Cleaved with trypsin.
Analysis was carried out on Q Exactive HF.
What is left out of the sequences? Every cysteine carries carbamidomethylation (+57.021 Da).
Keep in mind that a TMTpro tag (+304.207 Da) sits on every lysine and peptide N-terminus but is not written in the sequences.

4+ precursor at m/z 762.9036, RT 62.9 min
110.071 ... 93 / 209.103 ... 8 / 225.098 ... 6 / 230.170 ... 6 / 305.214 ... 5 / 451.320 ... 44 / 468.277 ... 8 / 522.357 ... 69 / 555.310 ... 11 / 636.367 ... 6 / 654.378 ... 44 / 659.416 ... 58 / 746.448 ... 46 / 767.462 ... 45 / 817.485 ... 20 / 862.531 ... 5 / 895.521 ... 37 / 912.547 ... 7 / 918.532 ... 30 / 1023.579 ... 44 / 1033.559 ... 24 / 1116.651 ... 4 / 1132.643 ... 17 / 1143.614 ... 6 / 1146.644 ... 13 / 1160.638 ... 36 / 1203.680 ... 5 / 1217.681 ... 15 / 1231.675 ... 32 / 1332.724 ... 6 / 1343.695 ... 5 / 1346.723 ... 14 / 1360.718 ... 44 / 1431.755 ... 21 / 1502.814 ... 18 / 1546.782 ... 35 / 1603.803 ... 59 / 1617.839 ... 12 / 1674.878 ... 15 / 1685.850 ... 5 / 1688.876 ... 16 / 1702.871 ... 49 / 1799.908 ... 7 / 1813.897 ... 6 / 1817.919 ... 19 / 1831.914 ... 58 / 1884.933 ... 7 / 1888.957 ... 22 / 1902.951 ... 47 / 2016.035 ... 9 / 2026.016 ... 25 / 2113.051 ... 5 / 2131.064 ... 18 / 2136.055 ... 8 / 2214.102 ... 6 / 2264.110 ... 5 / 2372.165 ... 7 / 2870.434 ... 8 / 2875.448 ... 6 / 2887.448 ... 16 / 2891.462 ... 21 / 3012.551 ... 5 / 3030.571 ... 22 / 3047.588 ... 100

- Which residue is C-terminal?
  It is lysine (K).

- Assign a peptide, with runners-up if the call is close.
  1) YSVLQQHAEADGVEALDTASHAK, 0.99

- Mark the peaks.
  110.071  imm H
522.357  y_2
1603.803  b_12
659.416  y_3
1831.914  b_14
1702.871  b_13
1902.951  b_15
746.448  y_4
767.462  b_4
654.378  b_3
451.320  y_1
1360.718  b_9
1023.579  b_6
895.521  b_5
1160.638  b_7
1546.782  b_11
1231.675  b_8
918.532  y_6
2026.016  y_17
1033.559  y_7
1888.957  y_16
1431.755  b_10
817.485  y_5
1817.919  y_15
1502.814  y_12
2131.064  b_17
1132.643  a_7
1688.876  y_14
1217.681  y_9
1674.878  a_13
1346.723  y_10
1146.644  y_8
1617.839  y_13
555.310  b_2
2016.035  b_16
209.103  internal HA
2136.055  y_18-H2O
468.277  b_1
1884.933  b_15-H2O
2372.165  b_20-H2O
1799.908  y_15-H2O
1813.897  b_14-H2O
225.098  internal SH
2214.102  b_18-H2O
1332.724  a_9
636.367  b_3-H2O
1143.614  b_7-NH3
305.214  whole tag
2264.110  y_19-H2O
1203.680  a_8
2113.051  b_17-H2O
1685.850  b_13-NH3
1343.695  b_9-NH3

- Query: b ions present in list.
  b1, b2, b3, b4, b5, b6, b7, b8, b9, b10, b11, b12, b13, b14, b15, b16 and b17.